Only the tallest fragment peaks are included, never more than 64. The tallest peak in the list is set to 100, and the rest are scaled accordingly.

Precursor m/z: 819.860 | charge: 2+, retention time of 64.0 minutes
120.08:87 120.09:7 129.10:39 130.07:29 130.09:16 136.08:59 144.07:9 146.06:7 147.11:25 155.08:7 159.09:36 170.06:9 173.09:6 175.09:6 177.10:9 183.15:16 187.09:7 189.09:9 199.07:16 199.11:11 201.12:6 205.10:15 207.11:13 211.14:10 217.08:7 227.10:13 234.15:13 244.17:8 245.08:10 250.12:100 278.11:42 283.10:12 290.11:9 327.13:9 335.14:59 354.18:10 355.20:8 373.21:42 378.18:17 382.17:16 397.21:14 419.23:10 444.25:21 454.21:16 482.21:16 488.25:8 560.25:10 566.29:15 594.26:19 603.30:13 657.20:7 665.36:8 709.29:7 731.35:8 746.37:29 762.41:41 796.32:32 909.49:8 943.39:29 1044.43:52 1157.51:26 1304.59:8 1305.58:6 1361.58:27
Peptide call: [+57.0215]-GYGFITFSDSEC[+57.0215]AK
Estimated probability: 0.70
Could also be: other (prob. 0.30)
Ion assignments:
147.11 → y(1)
378.18 → y(3)
594.26 → y(5)
709.29 → y(6)
796.32 → y(7)
943.39 → y(8)
1044.43 → y(9)
1157.51 → y(10)
1304.59 → y(11)
278.11 → b(2)
335.14 → b(3)
482.21 → b(4)
129.10 → y(1)-H2O
130.09 → y(1)-NH3
201.12 → y(2)-NH3
250.12 → a(2)
454.21 → a(4)
177.10 → internal-GF-CO
189.09 → internal-SE-CO
199.07 → internal-SE-H2O
205.10 → internal-GF
217.08 → internal-SE
120.08 → Imm-F
136.08 → Imm-Y

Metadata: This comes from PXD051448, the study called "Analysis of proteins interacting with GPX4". Biological source: Homo sapiens. Cells lysed in NP40 buffer with protease/phosphatase inhibitors; 250 µg lysate incubated with anti-Flag magnetic beads, washed, bound proteins resolved by SDS-PAGE; LC-MS/MS on LTQ Orbitrap. The sample: strain: A375; material: cell lysate; genotype: empty vector; extract: anti-Flag immunoprecipitation. Digestion: trypsin. Recorded with HCD fragmentation (instrument: LTQ Orbitrap).